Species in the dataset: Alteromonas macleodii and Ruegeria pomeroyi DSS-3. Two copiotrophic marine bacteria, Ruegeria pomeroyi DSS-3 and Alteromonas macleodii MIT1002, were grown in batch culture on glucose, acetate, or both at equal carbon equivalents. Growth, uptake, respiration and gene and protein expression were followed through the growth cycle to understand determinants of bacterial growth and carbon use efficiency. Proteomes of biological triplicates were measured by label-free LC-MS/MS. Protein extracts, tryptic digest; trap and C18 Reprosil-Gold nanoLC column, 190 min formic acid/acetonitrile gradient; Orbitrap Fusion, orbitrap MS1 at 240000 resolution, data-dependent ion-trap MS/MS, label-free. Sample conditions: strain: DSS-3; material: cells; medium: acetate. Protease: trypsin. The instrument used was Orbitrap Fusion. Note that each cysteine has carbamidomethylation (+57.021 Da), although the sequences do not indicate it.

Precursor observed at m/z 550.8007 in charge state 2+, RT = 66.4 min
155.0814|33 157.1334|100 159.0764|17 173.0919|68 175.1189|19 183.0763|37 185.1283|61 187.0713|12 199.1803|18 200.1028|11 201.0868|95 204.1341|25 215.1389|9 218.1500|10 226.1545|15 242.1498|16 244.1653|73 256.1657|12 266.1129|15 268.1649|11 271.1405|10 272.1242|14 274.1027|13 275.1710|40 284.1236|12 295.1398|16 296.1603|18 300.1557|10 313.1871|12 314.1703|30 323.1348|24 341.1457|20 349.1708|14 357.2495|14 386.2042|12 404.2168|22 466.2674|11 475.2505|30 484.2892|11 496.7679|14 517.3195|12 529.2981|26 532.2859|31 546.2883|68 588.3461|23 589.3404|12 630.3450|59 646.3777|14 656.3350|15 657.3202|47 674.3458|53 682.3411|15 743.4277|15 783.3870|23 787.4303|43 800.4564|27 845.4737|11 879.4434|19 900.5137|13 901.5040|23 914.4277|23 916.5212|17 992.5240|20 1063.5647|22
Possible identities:
#1 EALLQAAEAGK (prob. 99%)
Calculated monoisotopic mass: 1099.5873 Da
Precursor mass error: -0.4 ppm
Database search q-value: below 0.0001
Source protein: Multidrug resistance efflux pump, putative (SPO0645, Q5LVQ5)
Position in protein: 186-196
Neutral mass: 1099.587 Da
Fragment ions:
201.0868  b2
173.0919  a2
546.2883  y6
674.3458  y7
657.3202  y7-NH3
787.4303  y8
275.1710  y3
183.0763  b2-H2O
314.1703  b3
475.2505  y5
204.1341  y2
404.2168  y4
296.1603  b3-H2O
656.3350  y7-H2O
272.1242  int. AAE
900.5137  y9
386.2042  y4-H2O
313.1871  int. LQA
271.1405  int. QAA
Looks chimeric with: AIMTTDTFAK, charge 2, m/z 549.78; its peaks: b2 185.1283, y2 218.1500, y4 466.2674, y6 682.3411, y7 783.3870, y8 914.4277